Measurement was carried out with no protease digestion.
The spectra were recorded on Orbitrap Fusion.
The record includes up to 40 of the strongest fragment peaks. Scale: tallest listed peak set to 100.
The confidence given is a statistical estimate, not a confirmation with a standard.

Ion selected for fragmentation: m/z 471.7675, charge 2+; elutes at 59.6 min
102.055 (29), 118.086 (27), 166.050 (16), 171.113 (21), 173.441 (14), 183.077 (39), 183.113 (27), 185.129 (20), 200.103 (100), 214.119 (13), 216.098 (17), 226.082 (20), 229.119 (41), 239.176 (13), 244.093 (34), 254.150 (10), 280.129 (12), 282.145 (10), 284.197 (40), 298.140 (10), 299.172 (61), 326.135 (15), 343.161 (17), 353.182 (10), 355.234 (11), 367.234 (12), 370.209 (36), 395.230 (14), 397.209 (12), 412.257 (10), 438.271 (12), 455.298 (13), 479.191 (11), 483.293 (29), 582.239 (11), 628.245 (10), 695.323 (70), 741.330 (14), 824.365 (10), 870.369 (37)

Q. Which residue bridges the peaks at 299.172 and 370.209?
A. Here the gap is 71.037, a match for alanine (A) with its residue mass of 71.037.

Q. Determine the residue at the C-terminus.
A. Valine (V).

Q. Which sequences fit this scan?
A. AQVALVNEV (confidence 99%)

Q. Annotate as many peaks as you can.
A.
immonium E: 102.055
y1: 118.086
b2-NH3: 183.077
b2: 200.103
y2-H2O: 229.119
b3-NH3: 282.145
internal-VAL: 284.197
b3: 299.172
y3-H2O: 343.161
b4-NH3: 353.182
b4: 370.209
internal-QVAL: 412.257
a5: 455.298
b5: 483.293

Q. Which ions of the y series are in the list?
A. y1.

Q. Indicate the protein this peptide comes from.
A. E3 ubiquitin-protein ligase HUWE1 (HUWE1, Q7Z6Z7), residues 2148 to 2156.

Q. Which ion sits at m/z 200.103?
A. mz=200.103; ion=b2; description=the first 2 residues (AQ), charge 1+